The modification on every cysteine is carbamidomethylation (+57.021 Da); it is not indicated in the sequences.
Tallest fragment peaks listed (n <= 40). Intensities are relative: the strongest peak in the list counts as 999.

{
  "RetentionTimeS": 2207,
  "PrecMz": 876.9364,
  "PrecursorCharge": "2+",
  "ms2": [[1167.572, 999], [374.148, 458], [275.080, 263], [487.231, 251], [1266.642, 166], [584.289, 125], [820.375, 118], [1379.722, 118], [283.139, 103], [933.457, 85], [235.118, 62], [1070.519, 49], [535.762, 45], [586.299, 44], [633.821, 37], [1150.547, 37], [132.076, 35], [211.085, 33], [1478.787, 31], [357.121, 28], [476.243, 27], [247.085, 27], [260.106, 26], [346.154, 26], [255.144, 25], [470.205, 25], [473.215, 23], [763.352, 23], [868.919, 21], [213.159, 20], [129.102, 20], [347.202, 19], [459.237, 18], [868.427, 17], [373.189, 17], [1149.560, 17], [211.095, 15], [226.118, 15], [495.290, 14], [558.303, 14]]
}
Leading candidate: NCVIVPHIGSAEEATR
Posterior probability: 0.99
Lower-ranked matches: none
Modifications: only the fixed ones
Formula: C73H121N23O25S
Calculated mass: 1751.8625 Da
Bonds covered: 10 of 15
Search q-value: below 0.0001
From protein: Glyoxylate reductase/hydroxypyruvate reductase (LOC116287637, A0A6P8H3Z9)
Position in protein: 282-297
Measured neutral mass: 1751.858 Da
Ion assignments:
  213.16 int(VI)
  235.12 int(PH)
  247.09 a2
  260.11 int(CV)
  275.08 b2
  346.15 a3
  347.20 y3
  357.12 b3-NH3
  373.19 int(CVI)
  374.15 b3
  459.24 a4
  470.21 b4-NH3
  476.24 y4
  487.23 b4
  535.76 y10++
  558.30 a5
  584.29 y11++
  586.30 b5
  633.82 y12++
  763.35 y7
  820.38 y8
  868.43 p-NH3++
  933.46 y9
  1070.52 y10
  1149.56 y11-H2O
  1150.55 y11-NH3
  1167.57 y11
  1266.64 y12
  1379.72 y13
  1478.79 y14

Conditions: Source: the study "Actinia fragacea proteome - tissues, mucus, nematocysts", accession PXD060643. Sample from Actinia fragacea. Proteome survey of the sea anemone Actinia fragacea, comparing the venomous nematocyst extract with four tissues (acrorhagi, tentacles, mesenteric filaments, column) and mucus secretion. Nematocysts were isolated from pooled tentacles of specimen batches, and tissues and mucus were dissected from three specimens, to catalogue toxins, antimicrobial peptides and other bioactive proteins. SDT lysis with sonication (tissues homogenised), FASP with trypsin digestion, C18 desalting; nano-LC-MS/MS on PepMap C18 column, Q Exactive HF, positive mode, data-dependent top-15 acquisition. Conditions of this sample: material: nematocysts; extract: SDT buffer protein extract, trypsin digest. enzyme=trypsin. Note that the instrument was Q Exactive HF.